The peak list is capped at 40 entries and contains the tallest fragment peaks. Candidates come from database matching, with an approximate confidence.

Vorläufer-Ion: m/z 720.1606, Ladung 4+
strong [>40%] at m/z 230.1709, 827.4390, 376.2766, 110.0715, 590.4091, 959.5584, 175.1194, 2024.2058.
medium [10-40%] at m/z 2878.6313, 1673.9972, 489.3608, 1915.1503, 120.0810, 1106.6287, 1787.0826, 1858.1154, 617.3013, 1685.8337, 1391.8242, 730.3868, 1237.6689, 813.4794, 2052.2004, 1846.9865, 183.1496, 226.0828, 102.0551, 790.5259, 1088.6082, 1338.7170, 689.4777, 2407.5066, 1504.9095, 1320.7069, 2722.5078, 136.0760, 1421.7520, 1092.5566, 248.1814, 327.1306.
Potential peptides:
1) (+229.16)-RQGLEQFINK(+229.16)IAGHPLAQNER, 90%
Mods: a TMT 6/10/11-plex tag on the N-terminus and a TMT 6/10/11-plex tag on K10
Elemental formula: C121[13C]8H211N37[15N]2O35
Error: -0.2 ppm
Explained intensity: 39%
Species: Homo sapiens
Measured neutral mass: 2876.613 Da
Order not shown by the fragments: R1-E5, Q6-F7, I8-I11, A12-H14, A17-E20
Marked peaks:
m/z 102.0551: Imm-E
m/z 110.0715: Imm-H
m/z 120.0810: Imm-F
m/z 175.1194: y(1)
m/z 230.1709: cleaved tag
m/z 617.3013: y(5)
m/z 730.3868: y(6)
m/z 813.4794: b(5)
m/z 827.4390: y(7)
m/z 1088.6082: b(7)
m/z 1092.5566: y(10)
m/z 1237.6689: y(20)-H2O++

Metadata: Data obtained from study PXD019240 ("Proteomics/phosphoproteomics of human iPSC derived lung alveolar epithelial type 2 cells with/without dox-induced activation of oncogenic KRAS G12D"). Species sampled: Homo sapiens. Experimental condition: strain: iPSC line with NKX2-1 GFP and SFTPC tdTomato reporters; material: iPSC-derived alveolar epithelial type 2 cells; genotype: doxycycline-inducible KRAS G12D in AAVS1; extract: whole proteome; tmt mix: doxycycline vs vehicle. Enzyme used for proteolysis: trypsin. Source instrument: Q Exactive HF-X. Peaks come from MaxQuant's processed lists, in which most multiply charged fragments are given as 1+.